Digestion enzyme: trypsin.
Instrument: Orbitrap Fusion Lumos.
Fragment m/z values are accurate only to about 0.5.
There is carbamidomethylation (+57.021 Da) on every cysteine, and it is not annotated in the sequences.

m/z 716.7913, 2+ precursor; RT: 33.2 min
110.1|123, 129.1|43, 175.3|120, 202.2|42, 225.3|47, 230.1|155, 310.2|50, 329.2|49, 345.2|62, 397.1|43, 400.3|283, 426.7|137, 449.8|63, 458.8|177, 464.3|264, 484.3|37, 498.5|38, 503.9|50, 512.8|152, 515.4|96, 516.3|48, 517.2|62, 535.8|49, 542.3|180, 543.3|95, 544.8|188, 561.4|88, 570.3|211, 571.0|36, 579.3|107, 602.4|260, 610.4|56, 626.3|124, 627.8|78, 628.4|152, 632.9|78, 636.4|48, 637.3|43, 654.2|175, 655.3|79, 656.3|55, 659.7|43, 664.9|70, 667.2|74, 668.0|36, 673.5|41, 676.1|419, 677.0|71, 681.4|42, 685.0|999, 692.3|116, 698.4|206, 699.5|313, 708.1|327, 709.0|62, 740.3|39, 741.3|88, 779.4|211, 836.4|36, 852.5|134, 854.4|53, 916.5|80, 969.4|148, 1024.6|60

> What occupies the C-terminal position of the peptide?
That is arginine (R).

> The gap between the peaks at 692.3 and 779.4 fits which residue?
The gap equals 87.1 and corresponds to serine (S), which has a residue mass of 87.0.

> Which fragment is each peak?
175.3 y1, 464.3 y4, 579.3 y5, 692.3 y6, 779.4 y7, 916.5 y8, 458.8 y8++, 544.8 y10++, 602.4 y11++, 230.1 b2, 345.2 b3, 517.2 b5, 654.2 b6, 741.3 b7, 854.4 b8, 969.4 b9, 561.4 y5-H2O, 836.4 b8-H2O, 202.2 a2, 708.1 precursor-H2O++, 110.1 immonium H, 655.3 b6 iso1

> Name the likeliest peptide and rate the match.
NDDGDHSLDAAM[Oxidation]R (firm, 99%)